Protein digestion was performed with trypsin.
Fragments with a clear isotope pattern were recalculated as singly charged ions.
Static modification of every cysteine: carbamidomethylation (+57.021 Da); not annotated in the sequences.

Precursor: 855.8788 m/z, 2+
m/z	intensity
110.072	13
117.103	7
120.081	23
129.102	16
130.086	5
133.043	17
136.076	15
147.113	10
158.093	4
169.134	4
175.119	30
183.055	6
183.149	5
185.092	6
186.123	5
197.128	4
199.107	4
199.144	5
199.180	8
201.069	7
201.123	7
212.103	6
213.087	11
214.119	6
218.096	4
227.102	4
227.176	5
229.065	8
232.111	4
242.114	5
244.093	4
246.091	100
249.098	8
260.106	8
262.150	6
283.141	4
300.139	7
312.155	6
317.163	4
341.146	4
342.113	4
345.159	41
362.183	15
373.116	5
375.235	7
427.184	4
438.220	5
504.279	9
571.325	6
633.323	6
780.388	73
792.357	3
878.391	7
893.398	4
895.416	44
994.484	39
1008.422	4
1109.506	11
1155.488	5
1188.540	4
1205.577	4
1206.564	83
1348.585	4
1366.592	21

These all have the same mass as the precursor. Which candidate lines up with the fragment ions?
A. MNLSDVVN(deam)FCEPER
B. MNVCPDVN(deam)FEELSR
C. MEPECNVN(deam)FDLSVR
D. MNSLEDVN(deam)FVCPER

B, i.e. MNVCPDVN(deam)FEELSR.

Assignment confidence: very high
Interpreted peaks: F immonium 120.08, C(cam) immonium 133.04, y1-NH3 158.09, y1 175.12, int(PD-CO) 185.09, int(NV-CO) 186.12, int(LS) 201.12, int(PD) 213.09, int(NV) 214.12, a2 218.10, b2-NH3 229.07, int(VC-CO) 232.11, b2 246.09, int(VC) 260.11, y2 262.15, int(PDV) 312.16, a3 317.16, b3 345.16, int(CPD) 373.12, y3 375.24, int(PDVN(deam)) 427.18, y4 504.28, y5 633.32, y6 780.39, y7-NH3 878.39, y7 895.42, y8 994.48, y9 1109.51, y10 1206.56, y11-H2O 1348.59, y11 1366.59